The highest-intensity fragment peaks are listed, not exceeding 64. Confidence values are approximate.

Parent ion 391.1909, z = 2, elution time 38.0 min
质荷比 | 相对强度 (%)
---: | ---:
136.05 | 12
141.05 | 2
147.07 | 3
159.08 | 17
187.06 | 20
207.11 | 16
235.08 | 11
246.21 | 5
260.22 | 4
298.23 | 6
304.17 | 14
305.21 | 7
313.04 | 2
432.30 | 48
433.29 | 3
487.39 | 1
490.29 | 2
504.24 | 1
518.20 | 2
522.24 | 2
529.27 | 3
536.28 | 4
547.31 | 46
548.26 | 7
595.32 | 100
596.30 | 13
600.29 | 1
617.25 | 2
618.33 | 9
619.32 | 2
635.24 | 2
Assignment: DAYGEVK
ID confidence: very high
Also possible: -
Modifications: none; Formula: C34H52N8O13; Theoretical neutral mass: 780.3654 Da; Intensity explained: 64%; Backbone bonds with an ion: 4 of 6; Observed mass: 780.367 Da; Stretches of unproven order: D1-A2, G4-E5
Peak annotations: 595.32 (y(5)) | 432.30 (y(4)) | 187.06 (b(2)) | 159.08 (a(2)) | 596.30 (y(5) isotope) | 136.05 (imm(Y)) | 298.23 (y(5)²⁺) | 246.21 (y(2)) | 536.28 (b(5)) | 433.29 (y(4) isotope) | 147.07 (y(1)) | 635.24 (b(6)) | 518.20 (b(5)-H2O) | 617.25 (b(6)-H2O)

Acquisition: The sample: organism: Bdellovibrio bacteriovorus; material: cells; extract: sucrose gradient top fraction (soluble cytosolic proteins); method: LTQ Orbitrap Velos, CID, 120 min stepped gradient. The digesting enzyme was trypsin. Which fragmentation method? CID. Fragment tolerance: 0.5 m/z.